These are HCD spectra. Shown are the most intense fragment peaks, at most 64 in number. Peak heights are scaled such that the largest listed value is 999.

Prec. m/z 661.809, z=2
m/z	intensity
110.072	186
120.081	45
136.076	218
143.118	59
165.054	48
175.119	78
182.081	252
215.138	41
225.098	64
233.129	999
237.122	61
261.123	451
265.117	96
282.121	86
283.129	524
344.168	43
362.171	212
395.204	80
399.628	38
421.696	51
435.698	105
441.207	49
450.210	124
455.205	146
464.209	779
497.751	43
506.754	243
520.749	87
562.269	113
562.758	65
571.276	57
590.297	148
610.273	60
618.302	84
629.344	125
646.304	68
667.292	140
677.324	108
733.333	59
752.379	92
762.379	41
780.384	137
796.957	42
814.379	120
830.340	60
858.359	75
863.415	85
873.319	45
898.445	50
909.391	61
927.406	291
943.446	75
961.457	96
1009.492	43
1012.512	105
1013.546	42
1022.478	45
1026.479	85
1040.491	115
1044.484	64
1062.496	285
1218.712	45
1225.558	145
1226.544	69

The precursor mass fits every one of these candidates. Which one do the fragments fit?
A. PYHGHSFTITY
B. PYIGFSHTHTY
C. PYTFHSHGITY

C
Series b and y, matched ions: 11 for A, 8 for B and 18 for C.

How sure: 0.99
Marked peaks: {"110.072": "imm H", "120.081": "imm F", "136.076": "imm Y", "182.081": "y1", "215.138": "IT internal", "225.098": "HS internal", "233.129": "a2", "261.123": "b2", "265.117": "y2-H2O", "282.121": "SHG internal", "283.129": "y2", "362.171": "b3", "395.204": "SHGI internal", "435.698": "b7²⁺", "455.205": "b8-H2O²⁺", "464.209": "b8²⁺", "520.749": "b9²⁺", "562.269": "b10-H2O²⁺", "571.276": "b10²⁺", "590.297": "y5", "618.302": "a5", "646.304": "b5", "677.324": "y6", "733.333": "b6", "814.379": "y7", "909.391": "b8-H2O", "927.406": "b8", "943.446": "y8-H2O", "961.457": "y8", "1022.478": "b9-H2O", "1040.491": "b9", "1044.484": "y9-H2O", "1062.496": "y9", "1225.558": "y10"}